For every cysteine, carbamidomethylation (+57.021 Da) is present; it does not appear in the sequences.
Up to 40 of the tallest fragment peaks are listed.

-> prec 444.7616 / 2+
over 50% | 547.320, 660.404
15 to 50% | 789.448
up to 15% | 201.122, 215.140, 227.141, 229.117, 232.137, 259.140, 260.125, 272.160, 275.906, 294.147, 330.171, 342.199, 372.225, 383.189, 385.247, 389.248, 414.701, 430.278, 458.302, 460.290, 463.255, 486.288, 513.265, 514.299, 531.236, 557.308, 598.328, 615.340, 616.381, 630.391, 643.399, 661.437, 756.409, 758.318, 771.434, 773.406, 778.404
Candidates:
* VELSALTR, probability 99%
Modified residues: none | Molecular formula: C38H69N11O13 | Calculated mass: 887.5076 Da | Precursor mass error: +1.1 ppm | Intensity explained: 82% | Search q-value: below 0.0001 | Protein match: ATP-dependent protease ATPase subunit HslU (hslU, Q57AH9) | Location: 321-328 | Observed mass: 887.509 Da | Order not fixed by the main ion series: L6-R8
Marked peaks: 389.248: y3, 460.290: y4, 547.320: y5, 660.404: y6, 789.448: y7, 229.117: b2, 342.199: b3, 259.140: y2-NH3, 372.225: y3-NH3, 771.434: y7-H2O, 201.122: a2, 215.140: internal LT, 272.160: internal LSA, 385.247: internal LSAL

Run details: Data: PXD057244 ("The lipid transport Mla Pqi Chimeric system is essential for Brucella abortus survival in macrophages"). The biological material was derived from Brucella abortus. Sample conditions: material: cell lysate; extract: Strep-tag affinity pull-down of MpcA (MagStrep XT beads). The enzyme used for digestion was trypsin. Run on timsTOF Pro.